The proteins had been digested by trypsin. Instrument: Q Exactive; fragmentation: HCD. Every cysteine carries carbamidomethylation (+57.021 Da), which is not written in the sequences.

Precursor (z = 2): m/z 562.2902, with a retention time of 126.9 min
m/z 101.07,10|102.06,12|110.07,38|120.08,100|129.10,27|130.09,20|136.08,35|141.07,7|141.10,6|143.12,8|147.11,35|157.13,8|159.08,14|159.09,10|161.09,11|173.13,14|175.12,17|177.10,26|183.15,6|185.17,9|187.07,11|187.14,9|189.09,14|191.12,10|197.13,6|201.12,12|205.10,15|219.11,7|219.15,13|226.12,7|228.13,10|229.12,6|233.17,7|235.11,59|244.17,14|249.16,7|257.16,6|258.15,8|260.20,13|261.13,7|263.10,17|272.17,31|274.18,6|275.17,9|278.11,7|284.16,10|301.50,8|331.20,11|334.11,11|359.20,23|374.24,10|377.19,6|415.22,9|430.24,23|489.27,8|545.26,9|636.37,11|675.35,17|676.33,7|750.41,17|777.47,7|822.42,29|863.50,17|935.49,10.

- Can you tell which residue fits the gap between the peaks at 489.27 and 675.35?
  They sit 186.08 apart, and that matches tryptophan (W) (residue mass 186.08).

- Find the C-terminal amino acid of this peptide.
  Lysine, K.

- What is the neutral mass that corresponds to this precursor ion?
  The calculation (m/z − 1.00728) × 2 returns 1122.566 Da.

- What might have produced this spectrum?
  TSIFWNDIK
Posterior probability: 0.99
Other possibilities: nothing close

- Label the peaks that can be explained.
  120.08 = Imm-F, 147.11 = y1, 822.42 = y6, 129.10 = y1-H2O, 130.09 = y1-NH3, 675.35 = y5, 189.09 = b2, 260.20 = y2, 161.09 = a2, 284.16 = b3-H2O, 935.49 = y7, 159.09 = Imm-W, 489.27 = y4, 274.18 = a3